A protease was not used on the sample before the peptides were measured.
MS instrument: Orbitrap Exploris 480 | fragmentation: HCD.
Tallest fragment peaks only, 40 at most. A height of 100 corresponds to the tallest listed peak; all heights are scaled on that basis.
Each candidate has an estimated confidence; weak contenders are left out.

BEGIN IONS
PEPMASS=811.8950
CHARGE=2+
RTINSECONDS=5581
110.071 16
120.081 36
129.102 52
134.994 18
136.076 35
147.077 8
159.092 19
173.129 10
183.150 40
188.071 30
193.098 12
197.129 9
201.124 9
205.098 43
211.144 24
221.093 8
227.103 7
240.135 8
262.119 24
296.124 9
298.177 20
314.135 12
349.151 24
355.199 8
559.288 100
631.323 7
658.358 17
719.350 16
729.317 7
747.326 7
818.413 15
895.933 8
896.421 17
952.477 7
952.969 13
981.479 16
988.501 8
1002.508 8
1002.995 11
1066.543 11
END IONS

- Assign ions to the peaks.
  y1	205.098
y2	262.119
y3	349.151
y5	559.288
y6	658.358
b2	221.093
b7	747.326
b7-H2O	729.317
a2	193.098
TV-CO internal	173.129
PI-CO internal	183.150
VP internal	197.129
TV internal	201.124
PI internal	211.144
PDT-H2O internal	296.124
PIS internal	298.177
PDT internal	314.135
PISG internal	355.199
F immonium	120.081
Y immonium	136.076
W immonium	159.092

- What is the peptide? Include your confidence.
  GYNPDTVAFVPISGW (prob. 99%)

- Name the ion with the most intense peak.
  Peak at m/z 559.288, assigned y5: the last 5 residues (PISGW), charge 1+.